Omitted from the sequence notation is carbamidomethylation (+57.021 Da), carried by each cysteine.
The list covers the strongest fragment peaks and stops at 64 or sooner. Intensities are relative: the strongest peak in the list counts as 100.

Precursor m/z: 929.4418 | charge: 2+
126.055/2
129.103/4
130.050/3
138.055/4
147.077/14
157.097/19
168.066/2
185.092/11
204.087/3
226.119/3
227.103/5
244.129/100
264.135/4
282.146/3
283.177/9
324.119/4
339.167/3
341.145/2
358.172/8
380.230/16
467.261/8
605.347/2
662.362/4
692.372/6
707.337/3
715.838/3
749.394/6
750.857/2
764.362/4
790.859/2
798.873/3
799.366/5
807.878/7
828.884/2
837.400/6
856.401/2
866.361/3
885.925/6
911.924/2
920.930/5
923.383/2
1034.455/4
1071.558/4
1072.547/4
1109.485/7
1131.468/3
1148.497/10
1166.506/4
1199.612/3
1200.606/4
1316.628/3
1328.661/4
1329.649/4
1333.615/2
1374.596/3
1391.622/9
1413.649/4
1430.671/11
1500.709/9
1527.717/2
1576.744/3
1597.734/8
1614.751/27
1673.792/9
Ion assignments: 130.050 [y(1)-17] | 147.077 [y(1)] | 157.097 [a(2)] | 185.092 [b(2)] | 226.119 [y(2)-18] | 227.103 [y(2)-17] | 244.129 [y(2)] | 264.135 [b(3)-18] | 282.146 [b(3)] | 283.177 [int. PGK] | 339.167 [b(4)] | 341.145 [y(3)-17] | 358.172 [y(3)] | 380.230 [int. PPGK] | 467.261 [b(5)] | 692.372 [b(7)] | 749.394 [b(8)] | 750.857 [b(15)(2+)] | 798.873 [b(16)-18(2+)] | 799.366 [b(16)-17(2+)] | 807.878 [b(16)(2+)] | 828.884 [y(16)-17(2+)] | 837.400 [y(16)(2+)] | 856.401 [b(17)(2+)] | 885.925 [y(17)(2+)] | 920.930 [parent-17(2+)] | 1071.558 [b(11)] | 1109.485 [y(10)] | 1148.497 [y(11)-18] | 1166.506 [y(11)] | 1200.606 [b(12)] | 1329.649 [b(13)] | 1374.596 [y(13)-17] | 1391.622 [y(13)] | 1500.709 [b(15)] | 1576.744 [y(15)] | 1597.734 [b(16)-17] | 1614.751 [b(16)] | 1673.792 [y(16)]
Putative peptide: SPPGKPQGPPQQ[+0.9840]EGNNPQ
P(correct): 0.50
Other candidates: SPPGKPQGPPQ[+0.9840]QEGNNPQ (prob. 0.35); SPPGKPQGPPQQEGN[+0.9840]NPQ (prob. 0.15)

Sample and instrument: Origin (species): Homo sapiens. Experimental condition: material: stimulated saliva; extract: LysC and trypsin digest; method: nano-LC C18 reversed phase, Q Exactive HF, top12 DDA HCD. Frag. method: HCD.